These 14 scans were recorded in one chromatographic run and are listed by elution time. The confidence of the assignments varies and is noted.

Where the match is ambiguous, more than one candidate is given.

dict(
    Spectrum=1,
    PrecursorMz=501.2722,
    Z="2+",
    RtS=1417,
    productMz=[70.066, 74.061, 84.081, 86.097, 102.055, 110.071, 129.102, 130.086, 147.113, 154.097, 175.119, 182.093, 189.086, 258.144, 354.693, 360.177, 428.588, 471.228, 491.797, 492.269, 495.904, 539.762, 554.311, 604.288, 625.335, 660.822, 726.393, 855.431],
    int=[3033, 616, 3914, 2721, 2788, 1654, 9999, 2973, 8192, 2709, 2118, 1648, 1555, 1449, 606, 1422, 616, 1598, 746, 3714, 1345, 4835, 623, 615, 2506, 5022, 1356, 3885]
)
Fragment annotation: y1 +K 147.11, b6 554.31, b7 +A 625.34, b8 +T 726.39, b9 +E 855.43, y1-H2O 129.10, y1-NH3 130.09, y2-H2O 258.14, y3-NH3 360.18, b8-H2O++ 354.69, prec-H2O++ 492.27, immonium P 70.07, immonium T 74.06, immonium K-NH3 84.08, immonium E 102.06
Sequence: RSAAPAATEK, 0.85
Modified residues: none | Matched intensity: 63% | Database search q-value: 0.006

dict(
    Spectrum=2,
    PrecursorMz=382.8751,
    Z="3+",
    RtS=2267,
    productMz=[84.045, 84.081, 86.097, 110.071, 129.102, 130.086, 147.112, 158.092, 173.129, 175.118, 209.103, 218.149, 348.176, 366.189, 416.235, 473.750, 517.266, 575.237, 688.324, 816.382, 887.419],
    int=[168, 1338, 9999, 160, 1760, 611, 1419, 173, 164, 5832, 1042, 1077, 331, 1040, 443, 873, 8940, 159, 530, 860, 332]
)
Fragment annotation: y1 +K 147.11, y2 +A 218.15, y7++ 416.24, y8++ +D 473.75, y9++ +S 517.27, b6 688.32, y1-H2O 129.10, y1-NH3 130.09, a2 173.13, immonium E-H2O 84.05, immonium K-NH3 84.08, immonium L/I 86.10
Sequence: LSDRSELQAK, 0.99
Modified residues: none | Matched intensity: 73% | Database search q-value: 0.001

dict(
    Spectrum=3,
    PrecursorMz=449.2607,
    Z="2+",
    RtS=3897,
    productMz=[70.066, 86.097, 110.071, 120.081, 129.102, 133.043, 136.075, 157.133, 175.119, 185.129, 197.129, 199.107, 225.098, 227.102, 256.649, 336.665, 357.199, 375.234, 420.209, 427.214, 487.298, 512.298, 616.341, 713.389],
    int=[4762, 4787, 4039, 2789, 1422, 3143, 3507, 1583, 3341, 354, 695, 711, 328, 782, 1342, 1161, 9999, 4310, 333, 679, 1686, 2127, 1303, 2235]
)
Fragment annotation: y1 +R 175.12, y4 +LQA 487.30, y5 +E 616.34, y6 +P 713.39, y6++ 357.20, b2 +LA 185.13, a2 157.13, internal-PE-CO 199.11, internal-PE 227.10, immonium P 70.07, immonium L/I 86.10
Sequence: LAPELQAR, 0.75

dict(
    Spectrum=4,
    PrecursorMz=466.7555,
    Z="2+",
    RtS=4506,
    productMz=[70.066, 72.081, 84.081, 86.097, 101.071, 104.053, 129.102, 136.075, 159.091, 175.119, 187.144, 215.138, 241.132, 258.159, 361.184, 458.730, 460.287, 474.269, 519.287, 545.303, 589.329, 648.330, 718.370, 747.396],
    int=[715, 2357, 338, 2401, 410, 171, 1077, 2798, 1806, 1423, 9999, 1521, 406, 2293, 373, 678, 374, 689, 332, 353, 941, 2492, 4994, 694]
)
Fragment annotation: y1 +R 175.12, y4 +TLA 460.29, y5 +E 589.33, y6 +E 718.37, b2 +TI 215.14, a2 187.14, immonium L/I 86.10
Sequence: TIEETLAR, 0.85
Modified residues: none | Matched intensity: 55% | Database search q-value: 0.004

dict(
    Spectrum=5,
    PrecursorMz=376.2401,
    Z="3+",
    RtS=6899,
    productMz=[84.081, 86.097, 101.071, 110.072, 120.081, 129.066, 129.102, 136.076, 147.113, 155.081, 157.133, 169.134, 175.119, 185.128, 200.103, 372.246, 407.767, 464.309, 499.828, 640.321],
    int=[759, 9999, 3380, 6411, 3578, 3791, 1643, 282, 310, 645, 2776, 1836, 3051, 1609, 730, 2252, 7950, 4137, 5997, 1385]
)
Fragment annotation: y1 +R 175.12, y6++ 372.25, y7++ +A 407.77, y8++ +L 464.31, y9++ +A 499.83, b2 +GA 129.07, b3 +A 200.10, a2 101.07, internal-AL-CO 157.13, internal-AL 185.13, immonium L/I 86.10
Sequence: GAALALSVIRR, 0.95
Modified residues: none | Matched intensity: 73% | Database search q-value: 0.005

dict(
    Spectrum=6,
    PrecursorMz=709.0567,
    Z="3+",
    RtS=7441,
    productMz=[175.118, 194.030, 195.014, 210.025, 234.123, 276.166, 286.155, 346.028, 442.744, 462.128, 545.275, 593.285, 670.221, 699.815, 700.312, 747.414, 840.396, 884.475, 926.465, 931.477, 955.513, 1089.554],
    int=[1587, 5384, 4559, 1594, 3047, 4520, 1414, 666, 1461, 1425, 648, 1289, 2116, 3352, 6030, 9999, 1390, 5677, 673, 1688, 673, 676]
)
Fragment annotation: nothing assigned
Sequence: unassigned

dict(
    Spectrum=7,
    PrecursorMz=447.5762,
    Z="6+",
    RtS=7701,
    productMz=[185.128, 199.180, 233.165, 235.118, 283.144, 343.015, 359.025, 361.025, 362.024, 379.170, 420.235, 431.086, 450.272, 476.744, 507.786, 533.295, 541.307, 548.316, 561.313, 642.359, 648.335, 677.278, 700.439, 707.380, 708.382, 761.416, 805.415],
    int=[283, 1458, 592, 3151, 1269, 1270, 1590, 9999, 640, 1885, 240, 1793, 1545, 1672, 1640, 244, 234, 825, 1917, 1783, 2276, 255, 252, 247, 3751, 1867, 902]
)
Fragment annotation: nothing assigned
Sequence: unknown

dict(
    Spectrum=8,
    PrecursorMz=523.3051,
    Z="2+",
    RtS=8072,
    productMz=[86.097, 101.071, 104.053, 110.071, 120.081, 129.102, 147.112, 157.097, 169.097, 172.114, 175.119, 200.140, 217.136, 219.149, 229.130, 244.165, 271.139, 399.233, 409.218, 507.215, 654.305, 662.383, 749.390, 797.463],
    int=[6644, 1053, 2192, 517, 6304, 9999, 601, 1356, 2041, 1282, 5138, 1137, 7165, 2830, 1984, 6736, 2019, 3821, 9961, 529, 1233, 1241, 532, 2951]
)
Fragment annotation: y1 +K 147.11, y2 +P 244.17, y6 662.38, b2 +GV 157.10, b3 +N 271.14, a2 129.10, immonium L/I 86.10
Sequence: GVNLAYAIPK, 0.85
Modified residues: none | Matched intensity: 36% | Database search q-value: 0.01

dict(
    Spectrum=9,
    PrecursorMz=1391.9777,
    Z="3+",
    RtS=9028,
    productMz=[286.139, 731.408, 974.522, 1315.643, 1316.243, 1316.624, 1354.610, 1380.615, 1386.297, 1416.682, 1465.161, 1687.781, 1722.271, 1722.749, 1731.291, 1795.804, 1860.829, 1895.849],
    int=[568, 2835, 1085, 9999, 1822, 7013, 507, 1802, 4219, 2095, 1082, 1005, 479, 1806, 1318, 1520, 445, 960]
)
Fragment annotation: y7 731.41, y9 +KD 974.52, y12 +PED 1315.64, y13 +T 1416.68, b3 +LDG 286.14, b33++ 1722.27, prec-NH3+++ 1386.30
Sequence: LDGVAEESSNGWNNAGTGHSALAELNYTPEDKDGNVNISK, 0.60

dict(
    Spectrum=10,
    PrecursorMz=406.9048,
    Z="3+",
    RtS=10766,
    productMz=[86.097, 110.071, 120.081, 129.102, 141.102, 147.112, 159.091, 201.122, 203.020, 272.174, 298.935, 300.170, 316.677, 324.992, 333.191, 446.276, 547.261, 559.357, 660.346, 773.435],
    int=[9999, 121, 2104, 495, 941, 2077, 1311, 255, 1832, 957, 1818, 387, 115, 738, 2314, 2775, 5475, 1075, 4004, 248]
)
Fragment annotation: y1 +K 147.11, y2 +W 333.19, y3 +L 446.28, y4 +I 559.36, b5 547.26, b6 +L 660.35, b7 +I 773.44, y1-H2O 129.10, internal-LW-CO 272.17, internal-LW 300.17, immonium L/I 86.10, immonium F 120.08, immonium W 159.09
Sequence: ARFGDLILWK, 0.95
Modified residues: none | Matched intensity: 85% | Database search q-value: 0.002

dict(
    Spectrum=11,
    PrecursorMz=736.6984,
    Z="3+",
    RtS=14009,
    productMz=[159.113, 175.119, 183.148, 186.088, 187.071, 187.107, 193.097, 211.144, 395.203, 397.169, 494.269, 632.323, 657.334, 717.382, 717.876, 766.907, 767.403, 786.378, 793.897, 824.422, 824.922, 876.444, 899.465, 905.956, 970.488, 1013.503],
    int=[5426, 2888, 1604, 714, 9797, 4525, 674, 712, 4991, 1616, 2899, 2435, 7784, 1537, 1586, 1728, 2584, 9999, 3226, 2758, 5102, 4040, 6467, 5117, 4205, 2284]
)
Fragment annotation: nothing assigned
Sequence: no reliable match

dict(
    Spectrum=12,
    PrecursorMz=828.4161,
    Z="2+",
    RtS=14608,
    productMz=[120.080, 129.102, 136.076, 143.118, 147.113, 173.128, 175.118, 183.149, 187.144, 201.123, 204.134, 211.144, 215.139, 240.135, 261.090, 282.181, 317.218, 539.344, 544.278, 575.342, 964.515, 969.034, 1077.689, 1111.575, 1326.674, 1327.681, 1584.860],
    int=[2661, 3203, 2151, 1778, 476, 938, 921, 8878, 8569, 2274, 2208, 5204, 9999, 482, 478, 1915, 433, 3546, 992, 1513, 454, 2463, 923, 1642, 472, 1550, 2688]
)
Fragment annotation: y1 +K 147.11, y2 +G 204.13, y3 +I 317.22, y12 1326.67, b2 +TL 215.14, y1-H2O 129.10, a2 187.14, immonium Y 136.08
Sequence: TLDSTEYRGTQSIGK, 0.90
Modified residues: none | Matched intensity: 40% | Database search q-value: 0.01

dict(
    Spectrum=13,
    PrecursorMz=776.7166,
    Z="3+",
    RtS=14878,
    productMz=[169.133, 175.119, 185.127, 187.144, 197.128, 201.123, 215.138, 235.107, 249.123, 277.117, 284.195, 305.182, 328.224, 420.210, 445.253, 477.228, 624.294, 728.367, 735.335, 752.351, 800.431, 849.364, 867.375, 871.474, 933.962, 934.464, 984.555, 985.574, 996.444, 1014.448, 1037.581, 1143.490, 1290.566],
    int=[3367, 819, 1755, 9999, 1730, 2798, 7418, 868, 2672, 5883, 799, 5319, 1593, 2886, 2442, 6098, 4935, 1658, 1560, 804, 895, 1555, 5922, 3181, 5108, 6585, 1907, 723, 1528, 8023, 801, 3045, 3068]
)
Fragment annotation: nothing assigned
Sequence: no peptide assigned

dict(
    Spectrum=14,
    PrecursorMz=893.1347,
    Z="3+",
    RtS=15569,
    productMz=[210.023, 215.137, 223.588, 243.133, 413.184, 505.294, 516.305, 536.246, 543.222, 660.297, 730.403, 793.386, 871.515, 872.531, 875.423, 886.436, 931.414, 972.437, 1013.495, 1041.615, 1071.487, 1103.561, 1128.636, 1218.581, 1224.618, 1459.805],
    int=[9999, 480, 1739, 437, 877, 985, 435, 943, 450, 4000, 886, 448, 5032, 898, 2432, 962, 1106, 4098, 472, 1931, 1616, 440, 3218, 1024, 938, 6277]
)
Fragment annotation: y5 516.31, y8 +ELI 871.52, y10 +AV 1041.62, y11 +S 1128.64, y14 +PAY 1459.81, y14++ 730.40, b9++ 413.18, b10 +F 972.44, b11 +V 1071.49, b11++ 536.25, b12 +F 1218.58
Sequence: ADGKDPSGPFVFPAYSAVELIAQGIK, 0.55

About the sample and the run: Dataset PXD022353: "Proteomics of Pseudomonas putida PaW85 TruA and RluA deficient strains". The sample was obtained from Pseudomonas putida KT2440. Recorded for this sample: strain: PaW85 (KT2440 isogenic); material: whole cells; genotype: truA deletion; medium: M9 glucose + casamino acids; time: mid-log phase. Proteins were proteolysed with trypsin. Mass spectrometer: LTQ Orbitrap XL.